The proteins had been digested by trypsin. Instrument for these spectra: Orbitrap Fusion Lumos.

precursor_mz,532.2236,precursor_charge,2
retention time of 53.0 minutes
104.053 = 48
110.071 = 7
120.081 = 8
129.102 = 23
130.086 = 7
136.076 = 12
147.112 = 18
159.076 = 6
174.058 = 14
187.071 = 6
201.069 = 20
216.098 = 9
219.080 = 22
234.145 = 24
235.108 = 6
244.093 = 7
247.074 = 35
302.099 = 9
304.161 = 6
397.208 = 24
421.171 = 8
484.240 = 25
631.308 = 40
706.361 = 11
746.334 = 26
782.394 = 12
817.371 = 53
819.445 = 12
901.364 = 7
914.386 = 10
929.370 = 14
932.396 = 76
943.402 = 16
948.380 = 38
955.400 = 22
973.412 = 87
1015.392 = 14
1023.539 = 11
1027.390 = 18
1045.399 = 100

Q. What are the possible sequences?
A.
1) MDADFSYSK (confident)

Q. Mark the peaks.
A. Imm-M at 104.053, Imm-F at 120.081, y1-H2O+ at 129.102, y1-NH3+ at 130.086, Imm-Y at 136.076, y1+ at 147.112, DA-CO internal at 159.076, DA internal at 187.071, a2+ at 219.080, y2+ at 234.145, FS internal at 235.108, b2+ at 247.074, DAD internal at 302.099, y3+ at 397.208, ADFS internal at 421.171, y4+ at 484.240, y5+ at 631.308, y6+ at 746.334, y7+ at 817.371, y8-H2O+ at 914.386, y8+ at 932.396

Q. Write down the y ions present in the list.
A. y1, y2, y3, y4, y5, y6, y7 and y8.

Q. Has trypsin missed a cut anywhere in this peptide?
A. None present.

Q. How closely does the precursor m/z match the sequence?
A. Expected m/z 532.2237; deviation -0.2 ppm.